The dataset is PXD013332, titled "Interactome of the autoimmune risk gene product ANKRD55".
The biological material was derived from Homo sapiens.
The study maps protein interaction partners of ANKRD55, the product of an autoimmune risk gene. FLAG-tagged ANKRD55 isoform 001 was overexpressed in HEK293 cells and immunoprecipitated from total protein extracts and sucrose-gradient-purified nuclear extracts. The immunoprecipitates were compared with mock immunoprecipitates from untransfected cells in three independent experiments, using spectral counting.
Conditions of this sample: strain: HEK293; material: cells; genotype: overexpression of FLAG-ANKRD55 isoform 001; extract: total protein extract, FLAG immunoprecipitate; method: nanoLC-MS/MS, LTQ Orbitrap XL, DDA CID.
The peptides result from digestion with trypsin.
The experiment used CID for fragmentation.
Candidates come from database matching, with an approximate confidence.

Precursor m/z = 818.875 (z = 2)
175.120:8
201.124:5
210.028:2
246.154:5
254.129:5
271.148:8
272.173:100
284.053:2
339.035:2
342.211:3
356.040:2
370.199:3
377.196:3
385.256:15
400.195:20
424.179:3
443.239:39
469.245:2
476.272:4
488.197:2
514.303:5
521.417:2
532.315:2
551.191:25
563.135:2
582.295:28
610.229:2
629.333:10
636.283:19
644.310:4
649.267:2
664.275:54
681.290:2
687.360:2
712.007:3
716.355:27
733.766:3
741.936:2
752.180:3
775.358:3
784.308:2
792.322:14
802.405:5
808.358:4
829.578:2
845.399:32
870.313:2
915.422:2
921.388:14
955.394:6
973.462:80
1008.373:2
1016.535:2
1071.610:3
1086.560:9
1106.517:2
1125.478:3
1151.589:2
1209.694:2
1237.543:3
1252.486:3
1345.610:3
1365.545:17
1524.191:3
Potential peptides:
- NREC[+47.9847]LQESDEIPR: 0.90
Modifications: trioxidation on C4
Monoisotopic mass: 1635.7159 Da
Share of listed intensity explained: 72%
Cleavages seen: 11 of 12
Residues whose order the peaks leave open: N1-R2
What each peak is:
- 175.120: y1
- 254.129: b2-NH3
- 271.148: b2
- 272.173: y2
- 385.256: y3
- 400.195: b3
- 514.303: y4
- 551.191: b4
- 629.333: y5
- 636.283: a5
- 664.275: b5
- 716.355: y6
- 792.322: b6
- 845.399: y7
- 921.388: b7
- 973.462: y8
- 1086.560: y9
- 1237.543: y10
- 1252.486: b10
- 1365.545: b11